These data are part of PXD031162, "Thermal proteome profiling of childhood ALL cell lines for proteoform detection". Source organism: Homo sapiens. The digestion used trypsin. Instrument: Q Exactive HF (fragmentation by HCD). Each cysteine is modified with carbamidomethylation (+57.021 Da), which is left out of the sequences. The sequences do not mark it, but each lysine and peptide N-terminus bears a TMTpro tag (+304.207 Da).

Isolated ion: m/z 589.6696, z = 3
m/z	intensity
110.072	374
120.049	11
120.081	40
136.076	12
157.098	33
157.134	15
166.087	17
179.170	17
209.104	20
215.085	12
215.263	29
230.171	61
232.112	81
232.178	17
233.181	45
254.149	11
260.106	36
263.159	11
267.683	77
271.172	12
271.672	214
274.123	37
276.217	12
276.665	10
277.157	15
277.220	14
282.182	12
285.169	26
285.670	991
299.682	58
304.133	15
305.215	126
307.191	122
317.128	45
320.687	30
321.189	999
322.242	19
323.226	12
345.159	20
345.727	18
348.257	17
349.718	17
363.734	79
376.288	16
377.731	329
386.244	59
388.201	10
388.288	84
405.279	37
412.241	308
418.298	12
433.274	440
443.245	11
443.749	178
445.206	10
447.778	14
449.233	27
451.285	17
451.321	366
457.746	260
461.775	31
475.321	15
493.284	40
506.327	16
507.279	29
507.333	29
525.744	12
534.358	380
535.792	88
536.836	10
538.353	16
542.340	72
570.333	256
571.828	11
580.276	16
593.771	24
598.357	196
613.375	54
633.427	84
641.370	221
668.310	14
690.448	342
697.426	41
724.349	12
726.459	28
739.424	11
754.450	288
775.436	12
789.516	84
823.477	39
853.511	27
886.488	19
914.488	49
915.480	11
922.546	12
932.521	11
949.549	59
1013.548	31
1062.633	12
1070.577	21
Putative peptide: QHALCVGVM[Oxidation]K
Conf.: 99%
Modifications: oxidation on M9 | Molecular formula: C64[13C]14H133N17[15N]4O20S2 | Calculated monoisotopic mass: 1765.9828 Da | Explained intensity: 78% | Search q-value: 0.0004 | Precursor neutral mass: 1765.987 Da
Peak identities: 110.07 = H immonium, 157.10 = VG internal, 209.10 = HA internal, 232.11 = CV-28 internal, 260.11 = CV internal, 267.68 = y2-64(2+), 274.12 = LC internal, 276.67 = b2-18(2+), 277.16 = b2-17(2+), 285.67 = b2(2+), 299.68 = y2(2+), 304.13 = GVM[Oxidation] internal, 305.22 = cleaved tag, 317.13 = CVG internal, 321.19 = b3(2+), 345.16 = ALC internal, 377.73 = b4(2+), 405.28 = a1, 433.27 = b1, 449.23 = b5-17(2+), 451.32 = y1, 457.75 = b5(2+), 507.28 = b6(2+), 534.36 = y2-64, 535.79 = b7(2+), 542.34 = a2, 570.33 = b2, 598.36 = y2, 613.38 = a3, 633.43 = y3-64, 641.37 = b3, 690.45 = y4-64, 697.43 = y3, 726.46 = a4, 754.45 = b4, 789.52 = y5-64, 853.51 = y5, 886.49 = a5, 914.49 = b5, 949.55 = y6-64, 1013.55 = b6, 1062.63 = y7-64, 1070.58 = b7